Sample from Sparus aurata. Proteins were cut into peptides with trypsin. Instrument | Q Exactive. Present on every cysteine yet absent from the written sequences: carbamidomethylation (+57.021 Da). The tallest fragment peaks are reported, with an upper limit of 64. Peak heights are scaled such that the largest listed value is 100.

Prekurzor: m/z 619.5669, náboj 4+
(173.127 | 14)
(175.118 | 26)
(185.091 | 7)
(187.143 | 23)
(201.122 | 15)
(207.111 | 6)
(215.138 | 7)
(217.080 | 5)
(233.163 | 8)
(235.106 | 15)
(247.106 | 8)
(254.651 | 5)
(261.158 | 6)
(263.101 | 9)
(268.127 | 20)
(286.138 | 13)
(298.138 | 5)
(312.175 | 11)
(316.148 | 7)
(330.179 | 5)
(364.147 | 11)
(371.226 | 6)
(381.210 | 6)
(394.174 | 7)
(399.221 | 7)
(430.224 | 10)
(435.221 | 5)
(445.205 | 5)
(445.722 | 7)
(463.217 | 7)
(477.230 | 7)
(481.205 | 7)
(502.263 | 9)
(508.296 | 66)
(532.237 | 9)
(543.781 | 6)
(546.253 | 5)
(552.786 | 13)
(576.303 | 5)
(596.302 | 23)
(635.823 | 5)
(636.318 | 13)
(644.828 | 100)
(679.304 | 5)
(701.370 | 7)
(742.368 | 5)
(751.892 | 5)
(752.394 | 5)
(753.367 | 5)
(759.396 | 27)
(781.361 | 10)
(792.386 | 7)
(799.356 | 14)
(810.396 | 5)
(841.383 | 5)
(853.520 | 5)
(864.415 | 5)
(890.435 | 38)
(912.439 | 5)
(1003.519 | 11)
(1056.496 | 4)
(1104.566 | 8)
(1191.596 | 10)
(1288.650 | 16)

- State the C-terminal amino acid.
  Arginine, R.

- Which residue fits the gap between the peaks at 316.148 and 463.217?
  Delta = 147.069; match: phenylalanine (F) (residue mass 147.068).

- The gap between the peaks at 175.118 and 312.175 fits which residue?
  Peak-to-peak difference 137.057; matches histidine (H), residue mass 137.059.

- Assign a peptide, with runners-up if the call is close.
  VTDFLSFYTLPSTIMNHPVHR (0.99)

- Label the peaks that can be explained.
  644.828: y11^2 | 508.296: y4 | 890.435: y7 | 759.396: y6 | 175.118: y1 | 596.302: y10^2 | 187.143: int TL-28 | 268.127: int PST-18 | 1288.650: y11 | 201.122: b2 | 235.106: int SF | 173.127: a2 | 286.138: int PST | 552.786: y9^2 | 636.318: y11-17^2 | 1003.519: y8 | 312.175: y2 | 364.147: int TDF | 430.224: y11^3 | 1191.596: y10 | 263.101: int DF | 502.263: y8^2 | 233.163: int FL-28 | 1104.566: y9 | 701.370: y12^2 | 792.386: b7-18 | 463.217: b4 | 185.091: int PS | 316.148: b3 | 215.138: int TL | 399.221: int TLPS | 477.230: int TDFL | 445.722: y7^2 | 207.111: int SF-28 | 543.781: y9-18^2 | 261.158: int FL | 298.138: b3-18 | 810.396: b7 | 635.823: y11-18^2 | 445.205: b4-18 | 752.394: y13^2 iso1 | 751.892: y13^2 | 217.080: int TD | 254.651: y4^2 | 742.368: y6-17 | 435.221: a4 | 576.303: b5 | 1056.496: b9-18